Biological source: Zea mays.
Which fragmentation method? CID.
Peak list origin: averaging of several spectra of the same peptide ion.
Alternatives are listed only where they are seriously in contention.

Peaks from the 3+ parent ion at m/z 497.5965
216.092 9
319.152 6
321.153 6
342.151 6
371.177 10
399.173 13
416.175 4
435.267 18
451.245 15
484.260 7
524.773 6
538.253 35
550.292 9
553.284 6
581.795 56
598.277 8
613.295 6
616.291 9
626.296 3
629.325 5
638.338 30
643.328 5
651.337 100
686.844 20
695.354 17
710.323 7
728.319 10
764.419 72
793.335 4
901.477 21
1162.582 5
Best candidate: TNIGGFHITDFLR, almost certain, 99%
PTMs: none
Calculated mass: 1489.7678 Da
Intensity explained: 79%
Backbone bonds with an ion: 10 of 12
Stretches of unproven order: F11-R13
Peak identities:
216.092 b2
342.151 internal-GFH
399.173 internal-GGFH
435.267 y3
451.245 y7^2+
524.773 y8^2+
550.292 y4
553.284 y9^2+
581.795 y10^2+
629.325 y11-H2O^2+
638.338 y11^2+
651.337 y5
686.844 y12-NH3^2+
695.354 y12^2+
710.323 b7-NH3
764.419 y6
901.477 y7
1162.582 y10